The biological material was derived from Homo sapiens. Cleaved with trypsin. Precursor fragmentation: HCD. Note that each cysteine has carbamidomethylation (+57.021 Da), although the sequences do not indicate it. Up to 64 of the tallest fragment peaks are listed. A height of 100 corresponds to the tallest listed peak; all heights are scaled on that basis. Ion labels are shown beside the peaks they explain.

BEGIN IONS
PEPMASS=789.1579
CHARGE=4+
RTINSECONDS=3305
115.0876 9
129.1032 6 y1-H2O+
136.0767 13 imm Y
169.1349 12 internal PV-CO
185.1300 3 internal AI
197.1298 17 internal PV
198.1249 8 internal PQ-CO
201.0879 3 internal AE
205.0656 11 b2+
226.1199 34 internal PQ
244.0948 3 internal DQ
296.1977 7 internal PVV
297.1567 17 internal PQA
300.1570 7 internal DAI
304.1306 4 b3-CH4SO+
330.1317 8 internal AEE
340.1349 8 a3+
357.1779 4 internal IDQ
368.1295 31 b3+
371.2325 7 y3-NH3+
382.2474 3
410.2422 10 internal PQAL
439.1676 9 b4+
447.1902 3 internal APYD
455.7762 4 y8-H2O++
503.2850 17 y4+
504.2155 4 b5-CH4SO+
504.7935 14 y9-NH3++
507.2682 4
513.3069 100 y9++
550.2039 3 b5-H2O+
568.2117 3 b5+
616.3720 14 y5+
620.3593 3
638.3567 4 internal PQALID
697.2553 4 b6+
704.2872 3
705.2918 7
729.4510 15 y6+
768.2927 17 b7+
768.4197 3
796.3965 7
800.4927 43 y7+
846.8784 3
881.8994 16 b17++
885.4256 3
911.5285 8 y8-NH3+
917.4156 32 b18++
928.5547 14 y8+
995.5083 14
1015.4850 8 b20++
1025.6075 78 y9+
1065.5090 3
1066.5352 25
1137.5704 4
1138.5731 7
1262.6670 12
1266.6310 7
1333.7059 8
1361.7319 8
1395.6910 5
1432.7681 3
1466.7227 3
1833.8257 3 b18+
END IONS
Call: M[Oxidation]GYAEEAPYDAIHVGAAAPVVPQALIDQLK (99%)
Elemental formula: C142H221N35O44S | Error: +5.5 ppm | Intensity explained: 81% | Protein match: Protein-L-isoaspartate(D-aspartate) O-methyltransferase (PCMT1, P22061)